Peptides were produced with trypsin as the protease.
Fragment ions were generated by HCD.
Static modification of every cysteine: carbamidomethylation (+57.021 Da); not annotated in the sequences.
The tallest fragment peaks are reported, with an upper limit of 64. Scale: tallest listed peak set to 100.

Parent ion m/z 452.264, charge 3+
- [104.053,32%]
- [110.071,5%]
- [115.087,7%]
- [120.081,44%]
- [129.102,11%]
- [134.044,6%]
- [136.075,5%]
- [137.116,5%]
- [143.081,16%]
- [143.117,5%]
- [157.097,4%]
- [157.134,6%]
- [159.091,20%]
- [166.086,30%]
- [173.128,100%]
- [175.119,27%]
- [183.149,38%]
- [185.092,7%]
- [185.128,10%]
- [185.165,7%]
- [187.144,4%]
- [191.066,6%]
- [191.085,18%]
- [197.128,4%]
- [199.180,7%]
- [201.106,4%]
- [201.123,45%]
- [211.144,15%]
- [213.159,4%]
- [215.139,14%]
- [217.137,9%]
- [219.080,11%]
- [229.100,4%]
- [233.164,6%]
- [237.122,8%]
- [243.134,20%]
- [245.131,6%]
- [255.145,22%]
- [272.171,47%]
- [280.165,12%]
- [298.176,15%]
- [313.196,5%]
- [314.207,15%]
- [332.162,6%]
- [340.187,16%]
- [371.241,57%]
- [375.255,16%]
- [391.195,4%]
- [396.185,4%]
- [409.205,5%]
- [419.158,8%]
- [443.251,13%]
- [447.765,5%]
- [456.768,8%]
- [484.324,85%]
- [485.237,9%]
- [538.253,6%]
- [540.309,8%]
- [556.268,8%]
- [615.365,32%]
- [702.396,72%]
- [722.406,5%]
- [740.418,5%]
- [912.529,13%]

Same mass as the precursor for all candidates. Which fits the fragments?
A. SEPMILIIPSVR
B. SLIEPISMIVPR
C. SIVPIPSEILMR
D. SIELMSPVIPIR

Option B, SLIEPISMIVPR. b and y ions matched to peaks: 1 for A, 13 for B, 2 for C and 5 for D.

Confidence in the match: very strong
Interpreted peaks: imm M (104.05) | a2 (173.13) | y1 (175.12) | int PI-28 (183.15) | int IV-28 (185.17) | int SM-28 (191.09) | int VP (197.13) | b2 (201.12) | int PI (211.14) | int IV (213.16) | int IE-28 (215.14) | int MI-28 (217.14) | int SM (219.08) | int IE (243.13) | int MI (245.13) | y2-17 (255.15) | y2 (272.17) | int PIS-18 (280.17) | int PIS (298.18) | b3 (314.21) | int ISM (332.16) | int IEP (340.19) | y3 (371.24) | b4 (443.25) | y8-18^2+ (447.77) | y8^2+ (456.77) | y4 (484.32) | b5 (540.31) | y5 (615.37) | y6 (702.40) | b7-18 (722.41) | b7 (740.42) | y8 (912.53)